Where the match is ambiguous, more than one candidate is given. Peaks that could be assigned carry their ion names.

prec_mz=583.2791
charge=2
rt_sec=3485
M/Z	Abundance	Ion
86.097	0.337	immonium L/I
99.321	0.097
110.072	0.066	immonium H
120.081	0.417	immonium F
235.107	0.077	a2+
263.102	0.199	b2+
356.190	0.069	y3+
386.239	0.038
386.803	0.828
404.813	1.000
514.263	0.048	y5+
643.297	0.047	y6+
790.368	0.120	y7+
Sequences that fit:
1) FDLFEGTHSL	firm
Molecular formula: C54H76N12O17
Mass error: -1.3 ppm
Intensity explained: 41%
Bond coverage: 5 of 9
Observed mass: 1164.544 Da
Specificity: one end was not made by the enzyme
Residues the ladder does not order: F1-D2, G6-T7, H8-L10

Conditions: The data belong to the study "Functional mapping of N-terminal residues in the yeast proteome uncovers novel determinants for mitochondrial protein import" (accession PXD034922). Species of origin: Saccharomyces cerevisiae. The study tests whether N-terminal acetyltransferases NatA, NatB and NatC bind translating ribosomes that make specific sets of proteins, especially mitochondrial precursors for NatC. Protein A-tagged catalytic subunits (Ard1p, Nat3p, Mak3p) were immunoprecipitated by selective translating ribosome affinity purification, with an untagged strain as control. Co-purified proteins were identified by label-free LC-MS/MS in two independent experiments. Sample conditions: strain: BY4741; material: cells; genotype: MAK3-protein A tagged; treatment: bait Mak3p (NatC); extract: IgG affinity purification of translating ribosomes (sel-TRAP). Proteins were cut into peptides with trypsin. The instrument was Q Exactive, and the fragmentation method was HCD.